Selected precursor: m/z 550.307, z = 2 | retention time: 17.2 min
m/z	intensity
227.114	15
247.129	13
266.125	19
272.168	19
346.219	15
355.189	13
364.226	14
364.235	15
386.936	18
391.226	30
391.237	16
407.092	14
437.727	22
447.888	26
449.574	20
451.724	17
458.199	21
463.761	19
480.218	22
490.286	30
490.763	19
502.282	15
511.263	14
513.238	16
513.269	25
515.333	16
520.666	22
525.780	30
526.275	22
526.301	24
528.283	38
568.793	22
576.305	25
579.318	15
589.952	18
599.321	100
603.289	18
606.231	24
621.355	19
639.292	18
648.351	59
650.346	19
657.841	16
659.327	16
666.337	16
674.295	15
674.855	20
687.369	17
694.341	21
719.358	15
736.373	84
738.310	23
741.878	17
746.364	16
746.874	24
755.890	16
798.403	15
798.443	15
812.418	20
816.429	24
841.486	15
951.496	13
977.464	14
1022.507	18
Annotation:
* 599.321 = y(6)
* 736.373 = y(7)
* 528.283 = y(5)
* 272.168 = y(2)
* 346.219 = b(3)-H2O
* 364.235 = b(3)
* 719.358 = y(7)-NH3
* 511.263 = y(5)-NH3
Best candidate: LIHHAAQGPR
Confidence: 55%

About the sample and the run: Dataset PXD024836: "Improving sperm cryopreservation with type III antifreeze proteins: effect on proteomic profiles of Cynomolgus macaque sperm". Sample details: organism: Macaca fascicularis; material: sperm. Peptides were generated by digestion with trypsin. Data acquired on timsTOF Pro.